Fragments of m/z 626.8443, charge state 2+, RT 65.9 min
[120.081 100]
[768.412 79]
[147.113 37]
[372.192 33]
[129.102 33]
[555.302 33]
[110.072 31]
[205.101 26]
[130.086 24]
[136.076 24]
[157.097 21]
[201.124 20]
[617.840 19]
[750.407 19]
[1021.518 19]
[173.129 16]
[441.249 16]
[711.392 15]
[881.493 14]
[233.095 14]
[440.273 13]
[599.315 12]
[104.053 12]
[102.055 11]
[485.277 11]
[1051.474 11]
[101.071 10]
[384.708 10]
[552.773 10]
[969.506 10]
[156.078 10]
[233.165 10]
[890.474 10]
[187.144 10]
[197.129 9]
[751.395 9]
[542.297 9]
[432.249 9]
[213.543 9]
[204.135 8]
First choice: [-17.0265]-QIFLGGVDRHK [near certain, 99%]
Mods: cyclisation to pyroglutamate on the N-terminus; Formula: C57H89N17O15; Mass error: +1.3 ppm; Share of listed intensity explained: 73%; Bond coverage: 8 of 10; Protein: ADP/ATP translocase 1 (Slc25a4, P48962); Precursor neutral mass: 1251.674 Da
Peak identities:
[120.081 100] [imm(F)]
[768.412 79] [y7]
[147.113 37] [y1]
[372.192 33] [b3]
[129.102 33] [y1-H2O]
[555.302 33] [y4]
[110.072 31] [imm(H)]
[205.101 26] [n/a]
[130.086 24] [y1-NH3]
[136.076 24] [n/a]
[157.097 21] [int. GV]
[201.124 20] [n/a]
[617.840 19] [parent-H2O++]
[750.407 19] [y7-H2O]
[1021.518 19] [n/a]
[173.129 16] [n/a]
[441.249 16] [y8++]
[711.392 15] [y6]
[881.493 14] [y8]
[233.095 14] [n/a]
[440.273 13] [y3]
[599.315 12] [b6]
[104.053 12] [n/a]
[102.055 11] [n/a]
[485.277 11] [b4]
[1051.474 11] [n/a]
[101.071 10] [imm(Q)]
[384.708 10] [y7++]
[552.773 10] [n/a]
[969.506 10] [b9]
[156.078 10] [n/a]
[233.165 10] [n/a]
[890.474 10] [n/a]
[187.144 10] [n/a]
[197.129 9] [a2]
[751.395 9] [y7-NH3]
[542.297 9] [b5]
[432.249 9] [y8-H2O++]
[213.543 9] [n/a]
[204.135 8] [n/a]

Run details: Sample species: Mus musculus. Sample details: strain: C57BL/10J; extract: SDS lysate, MED FASP LysC and trypsin digest. Protein digestion was performed with trypsin. Which instrument and fragmentation? Q Exactive HF and HCD.